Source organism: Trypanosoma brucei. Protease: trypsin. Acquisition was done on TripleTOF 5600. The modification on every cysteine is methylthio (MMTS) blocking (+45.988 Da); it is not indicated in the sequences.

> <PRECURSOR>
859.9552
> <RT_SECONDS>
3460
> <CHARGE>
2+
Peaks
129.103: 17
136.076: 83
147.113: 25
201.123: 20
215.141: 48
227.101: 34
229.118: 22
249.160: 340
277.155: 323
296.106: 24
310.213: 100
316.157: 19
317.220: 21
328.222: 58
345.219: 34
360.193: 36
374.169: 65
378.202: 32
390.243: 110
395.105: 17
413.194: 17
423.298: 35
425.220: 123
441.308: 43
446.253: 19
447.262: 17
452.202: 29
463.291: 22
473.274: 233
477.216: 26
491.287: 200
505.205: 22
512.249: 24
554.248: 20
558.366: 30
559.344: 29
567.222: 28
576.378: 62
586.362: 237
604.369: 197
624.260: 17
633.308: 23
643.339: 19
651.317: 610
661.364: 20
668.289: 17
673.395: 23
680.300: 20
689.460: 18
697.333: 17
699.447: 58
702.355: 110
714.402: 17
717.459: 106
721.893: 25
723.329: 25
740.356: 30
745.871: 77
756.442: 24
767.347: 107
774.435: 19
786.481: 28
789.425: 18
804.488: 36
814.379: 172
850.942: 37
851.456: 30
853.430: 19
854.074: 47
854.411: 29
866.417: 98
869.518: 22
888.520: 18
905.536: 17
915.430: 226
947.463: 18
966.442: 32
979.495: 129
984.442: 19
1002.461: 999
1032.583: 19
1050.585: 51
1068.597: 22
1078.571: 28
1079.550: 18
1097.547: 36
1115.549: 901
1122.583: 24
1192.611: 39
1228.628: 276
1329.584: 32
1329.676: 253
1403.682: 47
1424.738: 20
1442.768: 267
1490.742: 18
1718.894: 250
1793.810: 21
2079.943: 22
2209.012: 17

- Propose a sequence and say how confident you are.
  YILTLISTYPEFMK
Probability: 0.99

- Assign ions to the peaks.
  129.10 y1-H2O, 136.08 immonium Y, 147.11 y1, 201.12 int(IS), 215.14 int(LT), 227.10 int(PE), 249.16 a2, 277.16 b2, 310.21 int(ILT-H2O), 328.22 int(ILT), 374.17 int(PEF), 390.24 b3, 425.22 y3, 441.31 int(ILTL), 463.29 a4, 473.27 b4-H2O, 491.29 b4, 505.21 int(PEFM), 576.38 a5, 586.36 b5-H2O, 604.37 b5, 633.31 y5-H2O, 651.32 y5, 689.46 a6, 699.45 b6-H2O, 717.46 b6, 721.89 y12^2+, 786.48 b7-H2O, 804.49 b7, 814.38 y6, 850.94 parent-H2O^2+, 851.46 parent-NH3^2+, 905.54 b8, 915.43 y7, 984.44 y8-H2O, 1002.46 y8, 1050.59 b9-H2O, 1068.60 b9, 1097.55 y9-H2O, 1115.55 y9, 1228.63 y10, 1329.68 y11, 1424.74 y12-H2O, 1442.77 y12, 1718.89 parent

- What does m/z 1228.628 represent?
  The ion observed at m/z 1228.628 is y10. It represents the last 10 residues (LISTYPEFMK), charge 1+.

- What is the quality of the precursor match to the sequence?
  m/z (calc) = 859.9573; error = -2.5 ppm.